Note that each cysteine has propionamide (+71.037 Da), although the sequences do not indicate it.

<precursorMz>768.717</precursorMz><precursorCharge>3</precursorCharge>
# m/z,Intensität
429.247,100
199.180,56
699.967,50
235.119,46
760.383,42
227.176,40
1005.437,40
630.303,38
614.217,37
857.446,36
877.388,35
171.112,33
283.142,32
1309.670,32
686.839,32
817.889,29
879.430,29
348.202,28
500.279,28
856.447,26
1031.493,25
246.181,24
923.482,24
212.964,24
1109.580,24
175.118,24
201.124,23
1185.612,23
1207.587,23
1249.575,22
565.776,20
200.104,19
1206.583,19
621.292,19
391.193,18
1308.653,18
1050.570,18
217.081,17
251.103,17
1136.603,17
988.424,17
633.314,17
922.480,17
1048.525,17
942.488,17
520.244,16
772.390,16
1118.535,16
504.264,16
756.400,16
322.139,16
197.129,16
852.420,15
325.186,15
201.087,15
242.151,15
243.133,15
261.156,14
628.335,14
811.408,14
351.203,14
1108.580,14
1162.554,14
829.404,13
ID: AVTDSINQLISMCTQQAPGQK
Assignment confidence: 99%
Modified residues: only the fixed ones
Intensity explained: 21%
Residues the ladder does not order: A1-V2, T3-Q8, S11-M12, P18-K21
Fragment assignments: 429.247 y4 | 857.446 y8 | 171.112 b2 | 283.142 int(PGQ) | 500.279 y5 | 1031.493 y9 | 1249.575 y11 | 942.488 b9 | 756.400 y7 | 628.335 y6 | 829.404 b8
Likely interfering peptide: IRELESQISELQEDLESER [z=3] - 175.118 y1 | 391.193 y3 | 856.447 b7 | 877.388 y7 | 1118.535 y9 | 1185.612 b10

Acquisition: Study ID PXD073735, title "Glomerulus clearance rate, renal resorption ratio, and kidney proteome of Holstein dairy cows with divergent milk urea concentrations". Derived from Bos taurus. Conditions of this sample: strain: German Holstein; material: kidney cortex and medulla; medium: total mixed ration, 15% crude protein. Protease used: trypsin. MS instrument: Q Exactive HF.